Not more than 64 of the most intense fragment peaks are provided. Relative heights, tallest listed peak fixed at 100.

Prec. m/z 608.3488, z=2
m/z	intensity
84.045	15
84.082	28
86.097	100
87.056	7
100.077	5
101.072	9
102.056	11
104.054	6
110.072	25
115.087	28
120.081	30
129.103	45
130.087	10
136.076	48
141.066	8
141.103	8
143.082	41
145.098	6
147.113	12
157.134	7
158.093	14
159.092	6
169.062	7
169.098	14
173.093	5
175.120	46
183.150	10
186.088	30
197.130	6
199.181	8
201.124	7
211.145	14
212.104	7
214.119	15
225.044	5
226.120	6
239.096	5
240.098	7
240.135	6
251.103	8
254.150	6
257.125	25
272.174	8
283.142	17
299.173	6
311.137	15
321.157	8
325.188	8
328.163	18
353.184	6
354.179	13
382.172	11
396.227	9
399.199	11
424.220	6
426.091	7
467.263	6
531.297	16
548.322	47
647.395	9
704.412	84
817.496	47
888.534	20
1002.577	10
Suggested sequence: AAANALGVPLYR - confident, 99%
Mods: none | Molecular formula: C55H90N16O15 | Intensity explained: 64% | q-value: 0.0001 | Protein: Enolase (eno, Q1PYT0) | Taxon: Kuenenia stuttgartiensis | Observed mass: 1214.683 Da | Residues whose order the peaks leave open: P9-Y11
Fragment annotation: 86.097 = Imm-L/I; 87.056 = Imm-N; 115.087 = a2; 136.076 = Imm-Y; 143.082 = b2; 158.093 = y1-NH3; 175.120 = y1; 183.150 = int. PL-CO; 186.088 = int. AN; 197.130 = int. VP; 211.145 = int. PL; 214.119 = b3; 254.150 = int. GVP; 257.125 = int. AAN; 299.173 = int. NAL; 311.137 = b4-NH3; 321.157 = y2-NH3; 328.163 = b4; 382.172 = b5-NH3; 399.199 = b5; 531.297 = y4-NH3; 548.322 = y4; 647.395 = y5; 704.412 = y6; 817.496 = y7; 888.534 = y8; 1002.577 = y9

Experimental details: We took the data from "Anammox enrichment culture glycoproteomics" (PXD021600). Species in the dataset: Candidatus Kuenenia stuttgartensis and Candidatus Brocadia sapporoensis. Recorded for this sample: material: enrichment culture biomass. Proteins were subjected to digestion with trypsin. The fragmentation method was HCD, and the measurements were made on Q Exactive.